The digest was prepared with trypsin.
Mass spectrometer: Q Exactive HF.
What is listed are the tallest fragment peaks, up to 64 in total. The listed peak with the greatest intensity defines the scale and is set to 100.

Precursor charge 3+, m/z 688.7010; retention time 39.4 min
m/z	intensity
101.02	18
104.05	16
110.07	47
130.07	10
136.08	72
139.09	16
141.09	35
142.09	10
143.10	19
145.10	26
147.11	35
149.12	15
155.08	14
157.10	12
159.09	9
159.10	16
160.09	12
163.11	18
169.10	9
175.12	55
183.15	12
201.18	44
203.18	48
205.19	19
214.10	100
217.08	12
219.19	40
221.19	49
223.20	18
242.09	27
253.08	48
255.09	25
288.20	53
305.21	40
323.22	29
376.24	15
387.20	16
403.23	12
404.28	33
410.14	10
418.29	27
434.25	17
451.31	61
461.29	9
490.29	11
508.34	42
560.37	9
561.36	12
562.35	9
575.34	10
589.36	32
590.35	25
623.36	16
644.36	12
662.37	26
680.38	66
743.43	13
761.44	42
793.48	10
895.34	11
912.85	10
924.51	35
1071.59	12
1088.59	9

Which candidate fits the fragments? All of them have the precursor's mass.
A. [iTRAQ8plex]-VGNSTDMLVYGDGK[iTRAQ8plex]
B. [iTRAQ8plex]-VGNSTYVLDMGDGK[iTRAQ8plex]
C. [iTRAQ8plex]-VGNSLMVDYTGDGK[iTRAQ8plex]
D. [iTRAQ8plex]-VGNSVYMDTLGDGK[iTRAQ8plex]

D ([iTRAQ8plex]-VGNSVYMDTLGDGK[iTRAQ8plex]).

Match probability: 0.99
Ions assigned: imm M at 104.05, imm Y at 136.08, whole tag at 305.21, b1 at 404.28, internal YMD at 410.14, y1 at 451.31, y2 at 508.34, b3 at 575.34, y3 at 623.36, b4-18 at 644.36, b4 at 662.37, y4 at 680.38, b5-18 at 743.43, b5 at 761.44, b6 at 924.51